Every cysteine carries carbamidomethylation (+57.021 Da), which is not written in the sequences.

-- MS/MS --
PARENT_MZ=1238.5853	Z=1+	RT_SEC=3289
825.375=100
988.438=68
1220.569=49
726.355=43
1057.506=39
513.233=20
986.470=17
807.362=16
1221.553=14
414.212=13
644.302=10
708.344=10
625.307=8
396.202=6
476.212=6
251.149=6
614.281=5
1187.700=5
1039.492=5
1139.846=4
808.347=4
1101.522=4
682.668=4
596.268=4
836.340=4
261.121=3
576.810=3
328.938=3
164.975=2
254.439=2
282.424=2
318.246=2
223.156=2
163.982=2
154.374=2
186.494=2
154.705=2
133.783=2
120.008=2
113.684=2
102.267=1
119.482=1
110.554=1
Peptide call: HLYPNTPYAY
Probability correct: 99%
Modified residues: none; Elemental formula: C60H79N13O16; Error: +1.0 ppm; Matched intensity: 89%; Bonds covered: 7 of 9; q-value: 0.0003; Order not shown by the fragments: P4-N5, P7-Y8
Matched peaks:
mz,ion
513.233,y4
614.281,y5
825.375,y7
988.438,y8
1101.522,y9
251.149,b2
414.212,b3
625.307,b5
726.355,b6
986.470,b8
1057.506,b9
596.268,y5-H2O
807.362,y7-H2O
808.347,y7-NH3
708.344,b6-H2O
1039.492,b9-H2O
223.156,a2
1220.569,precursor-H2O
1221.553,precursor-NH3
261.121,internal YP
476.212,internal YPNT
644.302,internal PNTPYA

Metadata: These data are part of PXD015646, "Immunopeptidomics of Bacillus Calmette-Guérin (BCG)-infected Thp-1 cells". Experimental condition: organism: Homo sapiens infected with Mycobacterium bovis BCG; strain: THP-1; material: macrophage-like cells (PMA-differentiated); treatment: infection with BCG-GFP; extract: HLA class I-bound peptides (W6/32 immunoprecipitation); fraction: pooled odd HPLC fractions. The peptides went into the measurement without being digested by a protease. Instrument = Orbitrap Fusion Lumos.